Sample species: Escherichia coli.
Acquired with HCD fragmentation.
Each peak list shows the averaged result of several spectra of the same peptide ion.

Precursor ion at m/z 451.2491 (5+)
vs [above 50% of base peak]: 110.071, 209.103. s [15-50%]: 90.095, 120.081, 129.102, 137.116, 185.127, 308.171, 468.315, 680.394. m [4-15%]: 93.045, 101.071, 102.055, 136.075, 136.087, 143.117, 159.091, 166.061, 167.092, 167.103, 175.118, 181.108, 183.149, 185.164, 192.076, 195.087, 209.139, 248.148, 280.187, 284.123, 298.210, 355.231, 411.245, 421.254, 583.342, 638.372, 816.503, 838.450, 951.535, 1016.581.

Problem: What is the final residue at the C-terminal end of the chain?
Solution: It is arginine (R).

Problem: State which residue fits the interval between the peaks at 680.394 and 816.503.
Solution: The distance between the peaks is 136.109, which fits the residue mass of lysine (K) with a heavy SILAC label, 136.109.

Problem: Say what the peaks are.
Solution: y1 at 185.127, y2 at 298.210, y4 at 468.315, y5 at 583.342, y6 at 680.394, y7 at 816.503, y9 at 1016.581, b2 at 209.103, b3 at 308.171, b4 at 421.254, a2 at 181.108, GH-CO internal at 167.092, GH internal at 195.087, PDA internal at 284.123, immonium E at 102.055, immonium H at 110.071, immonium W at 159.091

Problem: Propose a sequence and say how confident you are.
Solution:
1. AHVIAGAGHWVHAEK(+8)PDAVLR(+10) 0.99

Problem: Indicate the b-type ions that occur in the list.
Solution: b2, b3 and b4.

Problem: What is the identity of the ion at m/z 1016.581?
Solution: The peak at m/z 1016.581 is the ion y9, which here means the last 9 residues (AEKPDAVLR), charge 1+.

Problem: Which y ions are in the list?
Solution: y1, y2, y4, y5, y6, y7 and y9.